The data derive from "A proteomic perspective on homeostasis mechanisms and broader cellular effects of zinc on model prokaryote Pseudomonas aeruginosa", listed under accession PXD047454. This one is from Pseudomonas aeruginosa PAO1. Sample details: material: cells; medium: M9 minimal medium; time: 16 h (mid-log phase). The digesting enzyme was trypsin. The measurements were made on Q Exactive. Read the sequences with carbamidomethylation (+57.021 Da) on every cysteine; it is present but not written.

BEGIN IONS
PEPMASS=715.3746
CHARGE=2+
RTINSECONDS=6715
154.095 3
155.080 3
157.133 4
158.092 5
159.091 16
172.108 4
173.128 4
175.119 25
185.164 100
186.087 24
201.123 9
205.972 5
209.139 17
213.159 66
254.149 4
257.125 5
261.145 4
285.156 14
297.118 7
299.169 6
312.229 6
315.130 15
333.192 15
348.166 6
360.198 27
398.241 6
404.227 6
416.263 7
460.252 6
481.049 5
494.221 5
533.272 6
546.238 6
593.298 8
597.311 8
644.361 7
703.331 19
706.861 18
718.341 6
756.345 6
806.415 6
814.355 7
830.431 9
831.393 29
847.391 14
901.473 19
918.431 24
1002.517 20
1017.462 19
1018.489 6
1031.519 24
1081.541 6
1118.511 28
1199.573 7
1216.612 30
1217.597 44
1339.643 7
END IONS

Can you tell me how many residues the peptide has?
Residues: 12.

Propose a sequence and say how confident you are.
VLVTWQVEDGQR (confidence 99%)

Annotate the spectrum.
y1-NH3 (158.09); immonium W (159.09); int VT-CO (173.13); y1 (175.12); a2 (185.16); int GQ (186.09); int VT (201.12); b2 (213.16); b3 (312.23); y3 (360.20); y6 (703.33); p-NH3++ (706.86); y7-NH3 (814.36); y7 (831.39); y8 (1017.46); y9 (1118.51); y10-H2O (1199.57); y10 (1217.60)
Likely co-fragmented peptide: QADLTAADLDAAVR, charge 2, m/z 715.37; its peaks: b3 (315.13); y4 (416.26); y8 (830.43); y9 (901.47); y10 (1002.52)